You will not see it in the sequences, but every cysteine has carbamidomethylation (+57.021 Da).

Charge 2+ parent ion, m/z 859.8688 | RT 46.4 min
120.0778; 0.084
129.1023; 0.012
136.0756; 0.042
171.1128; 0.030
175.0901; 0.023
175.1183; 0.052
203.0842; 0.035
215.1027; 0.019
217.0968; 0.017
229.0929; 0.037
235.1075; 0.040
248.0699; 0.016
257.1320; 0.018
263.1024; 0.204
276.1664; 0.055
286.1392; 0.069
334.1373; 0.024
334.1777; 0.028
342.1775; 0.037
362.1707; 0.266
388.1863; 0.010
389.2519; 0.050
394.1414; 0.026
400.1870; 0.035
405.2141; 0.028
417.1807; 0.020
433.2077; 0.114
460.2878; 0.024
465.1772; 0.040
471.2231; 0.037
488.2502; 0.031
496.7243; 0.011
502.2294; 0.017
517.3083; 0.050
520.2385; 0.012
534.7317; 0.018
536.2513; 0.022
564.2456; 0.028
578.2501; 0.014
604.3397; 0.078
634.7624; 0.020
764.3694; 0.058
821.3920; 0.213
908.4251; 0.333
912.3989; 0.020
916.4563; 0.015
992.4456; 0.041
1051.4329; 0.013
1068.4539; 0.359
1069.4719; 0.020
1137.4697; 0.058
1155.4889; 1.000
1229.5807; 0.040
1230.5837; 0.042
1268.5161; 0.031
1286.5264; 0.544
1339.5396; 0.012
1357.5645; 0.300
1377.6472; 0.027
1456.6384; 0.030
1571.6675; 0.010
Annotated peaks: 175.1183: y1; 276.1664: y2; 389.2519: y3; 460.2878: y4; 517.3083: y5; 604.3397: y6; 764.3694: y7; 821.3920: y8; 908.4251: y9; 1068.4539: y10; 534.7317: y10(2+); 1155.4889: y11; 578.2501: y11(2+); 1286.5264: y12; 1357.5645: y13; 1456.6384: y14; 1571.6675: y15; 263.1024: b2; 362.1707: b3; 433.2077: b4; 564.2456: b5; 1051.4329: y10-NH3; 1137.4697: y11-H2O; 1268.5161: y12-H2O; 634.7624: y12-H2O(2+); 235.1075: a2; 334.1777: a3; 405.2141: a4; 536.2513: a5; 171.1128: int VA; 175.0901: int AM-CO; 203.0842: int AM; 215.1027: int DV; 248.0699: int SC; 286.1392: int DVA; 417.1807: int DVAM
Proposed sequence: FDVAMSCSGCSGALTR [0.99]
Modifications: only the fixed ones
Molecular formula: C68H111N21O25S3
Precursor mass error: +0.5 ppm
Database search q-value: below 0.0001
Species: Sordaria macrospora
Measured neutral mass: 1717.723 Da
Order not fixed by the main ion series: none

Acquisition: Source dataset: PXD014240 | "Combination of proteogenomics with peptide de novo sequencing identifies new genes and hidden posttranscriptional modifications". Organism(s): Sordaria macrospora. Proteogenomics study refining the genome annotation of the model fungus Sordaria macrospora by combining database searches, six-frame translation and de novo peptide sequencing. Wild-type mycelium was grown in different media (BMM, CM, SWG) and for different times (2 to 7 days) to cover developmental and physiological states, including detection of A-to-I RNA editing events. The sample was digested using trypsin.